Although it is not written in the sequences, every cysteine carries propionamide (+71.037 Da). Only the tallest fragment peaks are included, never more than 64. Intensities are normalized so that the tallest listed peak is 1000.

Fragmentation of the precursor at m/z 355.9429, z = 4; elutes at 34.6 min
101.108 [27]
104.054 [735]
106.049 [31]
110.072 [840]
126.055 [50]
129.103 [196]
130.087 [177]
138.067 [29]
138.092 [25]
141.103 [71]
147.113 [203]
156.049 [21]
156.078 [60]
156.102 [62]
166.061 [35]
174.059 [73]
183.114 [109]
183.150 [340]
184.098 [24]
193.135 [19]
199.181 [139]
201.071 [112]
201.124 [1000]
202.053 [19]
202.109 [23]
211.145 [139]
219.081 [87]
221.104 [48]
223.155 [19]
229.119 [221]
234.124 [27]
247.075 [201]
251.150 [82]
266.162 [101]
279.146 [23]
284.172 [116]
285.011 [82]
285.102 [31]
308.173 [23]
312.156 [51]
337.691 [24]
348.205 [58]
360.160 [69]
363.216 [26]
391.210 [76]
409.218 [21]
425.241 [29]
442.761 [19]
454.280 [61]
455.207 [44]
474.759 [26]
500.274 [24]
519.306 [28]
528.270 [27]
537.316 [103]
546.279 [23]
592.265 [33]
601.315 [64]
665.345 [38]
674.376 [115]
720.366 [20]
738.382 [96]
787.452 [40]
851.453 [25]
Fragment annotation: 147.11 is y1 +K | 284.17 is y2 +H | 454.28 is y4 +GL | 601.32 is y5 +M[Oxidation] | 851.45 is y7 +LH | 474.76 is y8^2 +P | 247.08 is b2 +MD | 360.16 is b3 +L | 129.10 is y1-H2O | 130.09 is y1-NH3 | 266.16 is y2-H2O | 537.32 is y5-CH4SO | 674.38 is y6-CH4SO | 442.76 is y8-CH4SO^2 | 219.08 is a2 | 308.17 is internal GLH | 348.21 is internal PLH | 455.21 is internal LHM[Oxidation]G | 665.35 is internal PLHM[Oxidation]GL | 101.11 is imm(K) | 104.05 is imm(M) | 110.07 is imm(H)
Call: MDLLPLHM[Oxidation]GLHK
Reliability: almost certain
Modifications: oxidation on M8
Theoretical neutral mass: 1419.7367 Da
Explained intensity: 49%
Cleavages seen: 8 of 11
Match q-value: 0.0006
Source protein: Protein-glutamine gamma-glutamyltransferase 2 (TGM2, P21980)
Organism: Homo sapiens

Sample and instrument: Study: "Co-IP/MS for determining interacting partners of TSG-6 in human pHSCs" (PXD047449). Source species: Homo sapiens. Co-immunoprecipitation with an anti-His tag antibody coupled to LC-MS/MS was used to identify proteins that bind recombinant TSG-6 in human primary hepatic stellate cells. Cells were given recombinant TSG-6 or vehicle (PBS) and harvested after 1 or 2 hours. The proteins underwent trypsin digestion. MS instrument: Orbitrap Fusion | fragmentation: HCD.